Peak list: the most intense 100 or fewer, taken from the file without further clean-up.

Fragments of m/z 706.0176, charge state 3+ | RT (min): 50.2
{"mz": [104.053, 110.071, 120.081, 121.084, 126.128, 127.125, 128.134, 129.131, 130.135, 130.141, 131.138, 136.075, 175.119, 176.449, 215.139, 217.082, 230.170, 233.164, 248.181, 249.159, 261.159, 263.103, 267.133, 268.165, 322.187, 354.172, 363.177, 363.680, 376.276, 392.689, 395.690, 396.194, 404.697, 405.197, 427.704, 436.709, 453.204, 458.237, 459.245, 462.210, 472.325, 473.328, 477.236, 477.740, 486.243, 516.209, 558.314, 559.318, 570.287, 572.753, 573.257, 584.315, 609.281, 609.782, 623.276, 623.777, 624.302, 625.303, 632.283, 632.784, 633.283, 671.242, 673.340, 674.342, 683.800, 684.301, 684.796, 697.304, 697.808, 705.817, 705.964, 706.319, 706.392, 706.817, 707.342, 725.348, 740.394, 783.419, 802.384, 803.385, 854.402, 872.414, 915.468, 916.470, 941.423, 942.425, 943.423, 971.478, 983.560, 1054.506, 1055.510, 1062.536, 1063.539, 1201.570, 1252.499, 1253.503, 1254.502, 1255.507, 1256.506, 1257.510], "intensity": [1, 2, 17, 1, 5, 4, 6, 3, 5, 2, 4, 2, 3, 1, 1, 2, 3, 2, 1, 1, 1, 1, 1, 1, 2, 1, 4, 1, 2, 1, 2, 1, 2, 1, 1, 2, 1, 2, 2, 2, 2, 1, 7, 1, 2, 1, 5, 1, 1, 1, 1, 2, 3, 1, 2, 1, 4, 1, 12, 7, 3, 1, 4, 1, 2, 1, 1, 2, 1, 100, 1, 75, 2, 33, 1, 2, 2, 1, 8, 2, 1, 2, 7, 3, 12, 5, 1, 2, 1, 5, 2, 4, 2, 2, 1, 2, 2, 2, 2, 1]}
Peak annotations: 175.119 = y1, 322.187 = y2, 459.245 = y3, 558.314 = y4, 673.340 = y5, 802.384 = y6, 915.468 = y7, 458.237 = y7^2, 1062.536 = y8, 477.236 = b2, 624.302 = b3, 725.348 = b4, 941.423 = b6, 1054.506 = b7, 1201.570 = b8, 392.689 = y6-H2O^2, 217.082 = internal TD, 233.164 = internal LF-CO, 261.159 = internal LF, 110.071 = imm(H), 120.081 = imm(F), 230.170 = tag ion, 126.128 = reporter, 127.125 = reporter, 128.134 = reporter, 129.131 = reporter, 130.135 = reporter, 130.141 = reporter, 131.138 = reporter, 121.084 = imm(F) iso1, 559.318 = y4 iso1, 625.303 = b3 iso1, 674.342 = y5 iso1, 803.385 = y6 iso1, 916.470 = y7 iso1, 942.425 = b6 iso1, 943.423 = b6 iso2, 1055.510 = b7 iso1, 1063.539 = y8 iso1
Putative peptide: (+229.16)-SC(+57.02)FTTDLFLEDVHFR [99%]
Modifications: a TMT 6/10/11-plex tag on the N-terminus and carbamidomethylation on C2
Chemical formula: C93[13C]4H143N22[15N]O28S
Calculated monoisotopic mass: 2115.0298 Da
Mass error: +0.5 ppm
Bonds covered: 12 of 14
Organism: Oceanidesulfovibrio marinus
Precursor neutral mass: 2115.031 Da

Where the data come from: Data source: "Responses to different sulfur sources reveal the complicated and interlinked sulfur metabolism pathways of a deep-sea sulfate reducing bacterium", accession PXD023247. The sample is from Oceanidesulfovibrio marinus. Experimental condition: run type: fraction series; strain: CS1; material: cells. The digest was prepared with trypsin. Note that the data were acquired on Q Exactive Plus with HCD fragmentation.